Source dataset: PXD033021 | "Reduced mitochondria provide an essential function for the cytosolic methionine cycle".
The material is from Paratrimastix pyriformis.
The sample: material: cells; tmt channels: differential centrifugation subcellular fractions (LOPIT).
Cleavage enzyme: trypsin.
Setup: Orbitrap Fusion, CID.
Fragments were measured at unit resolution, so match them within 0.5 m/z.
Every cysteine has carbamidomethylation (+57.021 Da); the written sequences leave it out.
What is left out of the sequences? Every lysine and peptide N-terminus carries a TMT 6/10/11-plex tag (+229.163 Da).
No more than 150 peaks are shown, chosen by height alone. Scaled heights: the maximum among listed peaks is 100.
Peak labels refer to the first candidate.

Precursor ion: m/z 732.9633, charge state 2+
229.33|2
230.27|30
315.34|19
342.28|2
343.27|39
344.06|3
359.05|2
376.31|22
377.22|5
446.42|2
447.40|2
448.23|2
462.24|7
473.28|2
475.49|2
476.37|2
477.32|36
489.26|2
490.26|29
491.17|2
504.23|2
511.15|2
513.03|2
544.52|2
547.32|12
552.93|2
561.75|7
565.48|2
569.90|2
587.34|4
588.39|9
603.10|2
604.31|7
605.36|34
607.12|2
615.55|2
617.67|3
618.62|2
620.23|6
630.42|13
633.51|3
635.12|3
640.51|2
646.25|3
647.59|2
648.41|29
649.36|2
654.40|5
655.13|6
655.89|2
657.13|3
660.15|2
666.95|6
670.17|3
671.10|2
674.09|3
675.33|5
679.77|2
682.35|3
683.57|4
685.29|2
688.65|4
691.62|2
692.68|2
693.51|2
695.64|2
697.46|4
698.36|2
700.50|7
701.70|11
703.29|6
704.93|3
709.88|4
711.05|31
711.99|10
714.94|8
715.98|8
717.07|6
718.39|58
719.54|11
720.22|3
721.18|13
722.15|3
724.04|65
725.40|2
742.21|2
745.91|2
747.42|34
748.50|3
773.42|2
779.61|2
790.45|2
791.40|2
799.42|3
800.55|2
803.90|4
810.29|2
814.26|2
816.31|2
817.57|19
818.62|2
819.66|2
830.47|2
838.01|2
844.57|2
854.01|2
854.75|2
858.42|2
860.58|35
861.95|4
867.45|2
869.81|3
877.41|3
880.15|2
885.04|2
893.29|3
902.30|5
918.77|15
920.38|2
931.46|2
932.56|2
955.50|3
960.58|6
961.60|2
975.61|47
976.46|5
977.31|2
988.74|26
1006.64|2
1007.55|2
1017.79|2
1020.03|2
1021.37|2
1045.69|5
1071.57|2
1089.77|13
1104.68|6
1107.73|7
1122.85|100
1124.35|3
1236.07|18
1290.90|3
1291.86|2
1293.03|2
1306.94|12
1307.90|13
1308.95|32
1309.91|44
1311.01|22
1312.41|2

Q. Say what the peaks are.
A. 376.31 [y1 +K] | 477.32 [y2 +T] | 605.36 [y3 +Q] | 718.39 [y4 +L] | 817.57 [y5 +V] | 918.77 [y6 +T] | 975.61 [y7 +G] | 1122.85 [y8 +F] | 343.27 [b1 +I] | 490.26 [b2 +F] | 547.32 [b3 +G] | 648.41 [b4 +T] | 747.42 [b5 +V] | 860.58 [b6 +L] | 988.74 [b7 +Q] | 1089.77 [b8 +T] | 587.34 [y3-H2O] | 588.39 [y3-NH3] | 700.50 [y4-H2O] | 1104.68 [y8-H2O] | 630.42 [b4-H2O] | 1071.57 [b8-H2O] | 315.34 [a1] | 960.58 [a7] | 724.04 [precursor-H2O++] | 377.22 [y1 M+1] | 491.17 [b2 M+1] | 649.36 [b4 M+1] | 719.54 [y4 M+1] | 748.50 [b5 M+1] | 818.62 [y5 M+1] | 976.46 [y7 M+1]

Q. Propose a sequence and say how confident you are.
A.
#1 IFGTVLQTK: very high

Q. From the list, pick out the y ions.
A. y1, y2, y3, y4, y5, y6, y7 and y8.

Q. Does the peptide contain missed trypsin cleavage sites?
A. Count: 0.